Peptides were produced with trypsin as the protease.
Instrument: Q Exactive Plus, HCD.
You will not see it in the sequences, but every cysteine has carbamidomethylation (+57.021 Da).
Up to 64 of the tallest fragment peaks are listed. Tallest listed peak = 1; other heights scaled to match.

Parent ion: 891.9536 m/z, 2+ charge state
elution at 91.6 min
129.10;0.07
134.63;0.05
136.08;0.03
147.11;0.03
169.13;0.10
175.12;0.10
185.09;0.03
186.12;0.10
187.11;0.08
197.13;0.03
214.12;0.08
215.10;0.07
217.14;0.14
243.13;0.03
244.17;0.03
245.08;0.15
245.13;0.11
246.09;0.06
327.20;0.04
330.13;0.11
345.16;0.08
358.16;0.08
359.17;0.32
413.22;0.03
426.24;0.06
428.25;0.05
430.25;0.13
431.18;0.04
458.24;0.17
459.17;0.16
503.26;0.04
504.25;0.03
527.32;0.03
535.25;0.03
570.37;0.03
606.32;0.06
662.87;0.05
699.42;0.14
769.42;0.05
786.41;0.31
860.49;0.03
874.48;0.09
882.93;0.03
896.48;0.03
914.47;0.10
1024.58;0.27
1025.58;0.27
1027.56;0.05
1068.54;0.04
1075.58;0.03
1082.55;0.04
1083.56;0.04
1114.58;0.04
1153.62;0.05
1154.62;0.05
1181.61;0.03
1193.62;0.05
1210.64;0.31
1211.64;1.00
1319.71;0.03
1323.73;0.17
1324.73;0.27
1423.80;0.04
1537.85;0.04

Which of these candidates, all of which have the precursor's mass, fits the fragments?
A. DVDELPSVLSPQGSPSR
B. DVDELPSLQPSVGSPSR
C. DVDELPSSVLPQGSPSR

Best fit: B

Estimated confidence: probable
Fragment annotation:
175.12: y(1)
187.11: a(2)
215.10: b(2)
330.13: b(3)
358.16: internal DEL
426.24: internal PSLQ
431.18: a(4)
459.17: b(4)
503.26: y(5)
606.32: y(12)²⁺
662.87: y(13)²⁺
786.41: y(8)
882.93: parent-H2O²⁺
914.47: y(9)
1027.56: y(10)
1114.58: y(11)
1193.62: y(12)-H2O
1211.64: y(12)
1324.73: y(13)